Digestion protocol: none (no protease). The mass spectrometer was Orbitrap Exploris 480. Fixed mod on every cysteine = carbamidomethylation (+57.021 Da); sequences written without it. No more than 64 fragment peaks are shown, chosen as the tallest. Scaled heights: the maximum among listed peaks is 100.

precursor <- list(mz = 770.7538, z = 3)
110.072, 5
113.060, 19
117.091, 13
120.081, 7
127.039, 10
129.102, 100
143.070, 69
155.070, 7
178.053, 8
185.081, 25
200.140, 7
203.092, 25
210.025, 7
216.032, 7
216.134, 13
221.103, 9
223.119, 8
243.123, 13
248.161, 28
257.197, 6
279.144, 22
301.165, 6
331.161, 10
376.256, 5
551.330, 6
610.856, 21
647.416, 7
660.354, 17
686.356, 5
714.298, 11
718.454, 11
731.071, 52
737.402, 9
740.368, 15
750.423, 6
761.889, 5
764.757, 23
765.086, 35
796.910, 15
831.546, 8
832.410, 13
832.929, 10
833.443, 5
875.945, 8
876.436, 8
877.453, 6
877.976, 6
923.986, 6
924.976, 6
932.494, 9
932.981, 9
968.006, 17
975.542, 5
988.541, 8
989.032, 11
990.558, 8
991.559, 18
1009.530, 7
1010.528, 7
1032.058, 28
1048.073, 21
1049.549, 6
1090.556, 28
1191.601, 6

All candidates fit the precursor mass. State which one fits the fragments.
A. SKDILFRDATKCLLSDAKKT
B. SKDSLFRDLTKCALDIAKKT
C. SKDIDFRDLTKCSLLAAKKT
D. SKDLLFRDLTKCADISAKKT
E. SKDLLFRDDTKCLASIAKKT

Option E, SKDLLFRDDTKCLASIAKKT.

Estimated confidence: 99%
Annotation:
120.08	Imm-F
200.14	AK internal
216.13	b2
248.16	y2
257.20	KK internal
331.16	b3
376.26	y3
551.33	y10-H2O++
610.86	y11++
647.42	y6
660.35	b11++
718.45	y7
740.37	b12++
764.76	precursor-H2O+++
765.09	precursor-NH3+++
796.91	b13++
875.95	b15++
923.99	b16-NH3++
932.49	b16++
968.01	b17++
975.54	b8
990.56	y17++
991.56	y9
1032.06	b18++
1048.07	y18++
1090.56	b9
1191.60	b10